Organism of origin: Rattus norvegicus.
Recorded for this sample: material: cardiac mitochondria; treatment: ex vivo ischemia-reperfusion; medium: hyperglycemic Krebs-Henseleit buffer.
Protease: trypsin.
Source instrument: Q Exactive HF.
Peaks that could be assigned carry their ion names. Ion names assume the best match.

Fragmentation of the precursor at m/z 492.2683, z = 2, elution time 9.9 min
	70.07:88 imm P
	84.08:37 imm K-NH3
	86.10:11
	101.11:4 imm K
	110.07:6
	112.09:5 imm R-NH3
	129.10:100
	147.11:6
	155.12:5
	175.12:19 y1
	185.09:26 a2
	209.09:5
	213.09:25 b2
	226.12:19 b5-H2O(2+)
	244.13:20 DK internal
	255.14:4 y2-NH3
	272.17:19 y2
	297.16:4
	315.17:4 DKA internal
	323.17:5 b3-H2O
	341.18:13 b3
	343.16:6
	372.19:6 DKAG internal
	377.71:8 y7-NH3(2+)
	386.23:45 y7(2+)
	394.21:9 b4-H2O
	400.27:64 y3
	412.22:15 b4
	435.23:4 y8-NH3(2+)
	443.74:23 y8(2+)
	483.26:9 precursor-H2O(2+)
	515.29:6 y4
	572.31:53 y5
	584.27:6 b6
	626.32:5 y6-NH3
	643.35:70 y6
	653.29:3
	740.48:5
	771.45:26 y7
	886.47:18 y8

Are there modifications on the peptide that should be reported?
None to report.

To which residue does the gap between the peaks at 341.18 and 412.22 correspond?
The gap equals 71.04 and corresponds to alanine (A), which has a residue mass of 71.04.

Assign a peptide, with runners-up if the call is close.
PDKAGDKPR
Chance of being right: 0.99

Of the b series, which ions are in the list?
b2, b3, b4 and b6.

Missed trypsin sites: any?
The count is 1, after K3.

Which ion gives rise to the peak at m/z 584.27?
The peak at m/z 584.27 is the ion b6, which here means the first 6 residues (PDKAGD), charge 1+.